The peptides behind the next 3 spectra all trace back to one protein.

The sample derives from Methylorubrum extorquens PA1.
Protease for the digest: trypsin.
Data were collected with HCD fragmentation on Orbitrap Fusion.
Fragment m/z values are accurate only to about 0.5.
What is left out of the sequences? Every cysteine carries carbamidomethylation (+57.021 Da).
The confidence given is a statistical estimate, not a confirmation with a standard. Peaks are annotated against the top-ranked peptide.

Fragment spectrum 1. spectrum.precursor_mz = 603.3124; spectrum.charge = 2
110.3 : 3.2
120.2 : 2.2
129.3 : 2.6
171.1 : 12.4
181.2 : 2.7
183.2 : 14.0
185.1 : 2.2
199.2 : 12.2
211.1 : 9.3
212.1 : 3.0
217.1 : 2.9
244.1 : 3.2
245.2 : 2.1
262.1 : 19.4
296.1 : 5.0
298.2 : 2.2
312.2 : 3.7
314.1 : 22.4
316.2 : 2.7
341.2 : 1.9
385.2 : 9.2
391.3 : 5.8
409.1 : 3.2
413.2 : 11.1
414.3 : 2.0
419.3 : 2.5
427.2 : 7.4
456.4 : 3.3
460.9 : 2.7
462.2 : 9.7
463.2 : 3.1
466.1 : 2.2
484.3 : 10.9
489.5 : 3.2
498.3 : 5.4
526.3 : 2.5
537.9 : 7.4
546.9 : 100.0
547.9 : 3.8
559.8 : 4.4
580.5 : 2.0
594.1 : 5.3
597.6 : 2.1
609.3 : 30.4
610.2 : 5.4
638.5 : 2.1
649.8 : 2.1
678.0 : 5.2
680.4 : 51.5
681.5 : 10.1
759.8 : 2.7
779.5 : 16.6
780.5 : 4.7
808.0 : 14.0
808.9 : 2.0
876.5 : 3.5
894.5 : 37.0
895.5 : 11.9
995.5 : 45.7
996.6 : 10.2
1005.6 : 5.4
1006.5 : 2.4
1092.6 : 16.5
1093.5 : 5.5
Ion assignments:
- 262.1: y2
- 391.3: y3
- 462.2: y4
- 609.3: y5
- 680.4: y6
- 779.5: y7
- 894.5: y8
- 995.5: y9
- 1092.6: y10
- 546.9: y10++
- 211.1: b2
- 312.2: b3
- 427.2: b4
- 526.3: b5
- 244.1: y2-H2O
- 876.5: y8-H2O
- 183.2: a2
- 120.2: imm F
- 463.2: y4 isotope
- 610.2: y5 isotope
- 681.5: y6 isotope
- 780.5: y7 isotope
- 895.5: y8 isotope
- 996.6: y9 isotope
- 1093.5: y10 isotope
Likeliest peptide: IPTDVAFAESR (99%)

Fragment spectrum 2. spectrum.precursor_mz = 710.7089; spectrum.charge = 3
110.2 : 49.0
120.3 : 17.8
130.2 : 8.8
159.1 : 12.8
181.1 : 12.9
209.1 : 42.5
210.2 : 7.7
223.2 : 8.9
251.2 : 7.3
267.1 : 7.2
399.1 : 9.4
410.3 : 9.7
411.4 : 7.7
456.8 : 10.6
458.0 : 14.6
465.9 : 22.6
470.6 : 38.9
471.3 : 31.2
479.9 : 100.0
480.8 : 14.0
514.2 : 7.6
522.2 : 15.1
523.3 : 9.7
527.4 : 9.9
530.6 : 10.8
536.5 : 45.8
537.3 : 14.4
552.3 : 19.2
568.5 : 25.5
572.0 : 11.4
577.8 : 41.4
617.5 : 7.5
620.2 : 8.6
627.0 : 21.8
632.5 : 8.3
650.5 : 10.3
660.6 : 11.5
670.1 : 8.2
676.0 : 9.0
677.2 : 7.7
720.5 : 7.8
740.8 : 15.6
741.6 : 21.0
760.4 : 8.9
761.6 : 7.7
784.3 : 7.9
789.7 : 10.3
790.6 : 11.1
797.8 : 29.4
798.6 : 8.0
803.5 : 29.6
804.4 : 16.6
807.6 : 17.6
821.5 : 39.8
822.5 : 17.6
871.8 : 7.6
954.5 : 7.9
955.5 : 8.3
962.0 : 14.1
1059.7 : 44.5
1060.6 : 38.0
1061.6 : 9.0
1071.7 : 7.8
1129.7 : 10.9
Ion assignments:
- 537.3: y4
- 650.5: y5
- 1059.7: y9
- 530.6: y9++
- 741.6: y13++
- 209.1: b2
- 552.3: b5
- 720.5: b7
- 821.5: b8
- 479.9: b9++
- 1071.7: b10
- 536.5: b10++
- 740.8: b14++
- 797.8: b15++
- 627.0: b17+++
- 676.0: b18+++
- 760.4: y6-H2O
- 803.5: b8-H2O
- 181.1: a2
- 577.8: b16+++ or y10-H2O++
- 110.2: imm H
- 804.4: b8-H2O isotope
- 822.5: b8 isotope
- 1060.6: y9 isotope
Likeliest peptide: HATIEPATHLPLAQLHFFS (99%)

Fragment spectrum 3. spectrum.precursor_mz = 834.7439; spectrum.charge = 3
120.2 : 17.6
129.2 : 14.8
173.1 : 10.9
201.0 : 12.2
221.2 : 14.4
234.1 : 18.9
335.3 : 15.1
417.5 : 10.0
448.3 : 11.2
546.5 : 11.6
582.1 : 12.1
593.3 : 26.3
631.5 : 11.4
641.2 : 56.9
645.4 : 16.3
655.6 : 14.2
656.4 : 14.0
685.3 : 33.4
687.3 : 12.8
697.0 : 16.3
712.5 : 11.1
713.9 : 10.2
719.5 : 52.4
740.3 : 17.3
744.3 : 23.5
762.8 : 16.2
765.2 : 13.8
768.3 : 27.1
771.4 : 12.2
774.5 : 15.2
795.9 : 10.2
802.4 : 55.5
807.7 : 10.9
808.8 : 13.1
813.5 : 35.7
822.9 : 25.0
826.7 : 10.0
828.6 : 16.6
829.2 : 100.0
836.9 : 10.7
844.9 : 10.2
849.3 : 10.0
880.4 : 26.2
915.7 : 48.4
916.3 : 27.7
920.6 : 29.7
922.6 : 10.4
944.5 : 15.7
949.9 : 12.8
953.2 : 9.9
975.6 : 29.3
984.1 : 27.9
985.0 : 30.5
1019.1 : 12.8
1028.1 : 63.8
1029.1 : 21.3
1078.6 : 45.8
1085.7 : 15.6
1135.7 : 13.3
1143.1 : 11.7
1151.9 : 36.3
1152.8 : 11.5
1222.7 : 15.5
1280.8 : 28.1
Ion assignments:
- 234.1: y2
- 335.3: y3
- 448.3: y4
- 740.3: y6
- 1280.8: y11
- 641.2: y11++
- 762.8: y13++
- 844.9: y14++
- 880.4: y15++
- 915.7: y16++
- 984.1: y17++
- 685.3: y18+++
- 719.5: y19+++
- 1151.9: y20++
- 768.3: y20+++
- 201.0: b2
- 744.3: b7
- 697.0: b13++
- 1028.1: b18++
- 173.1: a2
- 120.2: imm F
Likeliest peptide: VTFTSHAAYEDGIVDRYELTSK (99%)

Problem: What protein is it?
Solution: Urease subunit alpha (ureC, A0A1S1P8W5).

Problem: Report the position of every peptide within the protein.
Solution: IPTDVAFAESR (331-341), VTFTSHAAYEDGIVDRYELTSK (494-515), HATIEPATHLPLAQLHFFS (554-572).

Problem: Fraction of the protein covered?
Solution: 9% coverage, from 52 of 572 residues.